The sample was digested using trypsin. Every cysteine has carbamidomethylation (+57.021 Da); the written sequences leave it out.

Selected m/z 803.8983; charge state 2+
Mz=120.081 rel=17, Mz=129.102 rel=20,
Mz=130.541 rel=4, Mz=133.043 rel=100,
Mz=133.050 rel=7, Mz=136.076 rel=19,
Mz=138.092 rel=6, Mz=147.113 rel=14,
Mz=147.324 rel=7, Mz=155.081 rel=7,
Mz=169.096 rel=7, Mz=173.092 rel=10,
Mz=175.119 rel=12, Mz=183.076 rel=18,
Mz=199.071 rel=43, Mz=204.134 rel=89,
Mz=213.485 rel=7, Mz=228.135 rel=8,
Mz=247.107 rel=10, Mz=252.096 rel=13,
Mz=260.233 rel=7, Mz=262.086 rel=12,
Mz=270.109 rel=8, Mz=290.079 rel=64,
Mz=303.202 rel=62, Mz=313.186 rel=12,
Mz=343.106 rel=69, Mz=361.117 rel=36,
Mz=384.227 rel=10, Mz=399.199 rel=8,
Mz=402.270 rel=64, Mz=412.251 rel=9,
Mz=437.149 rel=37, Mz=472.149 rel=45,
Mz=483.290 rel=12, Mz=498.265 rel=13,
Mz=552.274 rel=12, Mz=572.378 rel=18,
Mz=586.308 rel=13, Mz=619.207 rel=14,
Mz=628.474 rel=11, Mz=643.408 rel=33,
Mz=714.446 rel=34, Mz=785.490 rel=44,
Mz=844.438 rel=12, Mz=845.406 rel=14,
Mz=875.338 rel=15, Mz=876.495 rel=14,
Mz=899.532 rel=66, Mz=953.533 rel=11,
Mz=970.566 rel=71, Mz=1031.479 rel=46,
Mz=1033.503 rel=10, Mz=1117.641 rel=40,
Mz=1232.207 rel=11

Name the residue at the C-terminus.
Residue: lysine (K).

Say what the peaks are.
147.11 [y1 +K], 204.13 [y2 +G], 303.20 [y3 +V], 402.27 [y4 +V], 572.38 [y6 +AV], 643.41 [y7 +A], 714.45 [y8 +A], 785.49 [y9 +A], 899.53 [y10 +N], 970.57 [y11 +A], 1117.64 [y12 +F], 361.12 [b3 +EAC], 129.10 [y1-H2O], 953.53 [y11-NH3], 183.08 [b2-H2O], 343.11 [b3-H2O], 472.15 [b4-H2O], 619.21 [b5-H2O], 875.34 [b8-H2O], 173.09 [a2], 262.09 [int CE-CO], 290.08 [int CE], 313.19 [int AAAV], 437.15 [int CEF], 120.08 [F immonium], 133.04 [C(cam) immonium]

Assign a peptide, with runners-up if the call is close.
EACEFANAAAAVVVGK 99%